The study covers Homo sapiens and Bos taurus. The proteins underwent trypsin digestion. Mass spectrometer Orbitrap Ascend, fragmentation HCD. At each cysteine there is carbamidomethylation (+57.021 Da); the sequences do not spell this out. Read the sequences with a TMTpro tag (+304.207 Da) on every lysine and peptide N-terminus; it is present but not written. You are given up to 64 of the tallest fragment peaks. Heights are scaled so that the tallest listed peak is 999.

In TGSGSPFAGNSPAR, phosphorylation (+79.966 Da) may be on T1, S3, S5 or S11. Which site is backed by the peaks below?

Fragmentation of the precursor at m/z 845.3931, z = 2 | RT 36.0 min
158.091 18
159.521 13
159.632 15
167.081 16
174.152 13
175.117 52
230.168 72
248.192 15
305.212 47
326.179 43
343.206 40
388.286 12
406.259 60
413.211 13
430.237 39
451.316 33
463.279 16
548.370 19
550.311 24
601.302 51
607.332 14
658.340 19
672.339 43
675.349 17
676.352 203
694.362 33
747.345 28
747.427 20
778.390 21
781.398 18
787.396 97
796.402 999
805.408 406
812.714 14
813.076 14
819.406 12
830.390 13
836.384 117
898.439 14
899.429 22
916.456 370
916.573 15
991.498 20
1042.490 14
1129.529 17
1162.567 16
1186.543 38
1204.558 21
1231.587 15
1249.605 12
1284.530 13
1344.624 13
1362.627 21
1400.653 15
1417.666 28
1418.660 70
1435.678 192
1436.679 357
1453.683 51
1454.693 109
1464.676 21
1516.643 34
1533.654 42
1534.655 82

Take b_3 at 550.311 and b_4 at 607.332: this evidence fits S5 and not S3. Fits S5, not T1: b_1 at 406.259, b_2 at 463.279 and b_3 at 550.311. y_6 at 601.302, y_7 at 672.339 and y_9 at 916.456 will fit S5 but will not fit S11. The site is S5, and the peptide is written TGSGS(+79.97)PFAGNSPAR.

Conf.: firm
Annotated peaks: precursor-H3PO4^2+ (796.402); y_9 (916.456); b_5-H3PO4 (676.352); precursor-H2O^2+ (836.384); b_1 (406.259); y_1 (175.117); y_6 (601.302); whole tag (305.212); y_3-NH3 (326.179); y_7 (672.339); y_3 (343.206); y_4 (430.237); y_13-H3PO4 (1186.543); b_3 (550.311); y_9-NH3 (899.429); y_1-NH3 (158.091); y_12-H3PO4 (1129.529); b_10-H3PO4 (1162.567); b_2 (463.279); y_9-H2O (898.439); b_4 (607.332); y_11-H3PO4 (1042.490); y_13 (1284.530); y_4-NH3 (413.211); y_8 (819.406); b_11-H3PO4 (1249.605)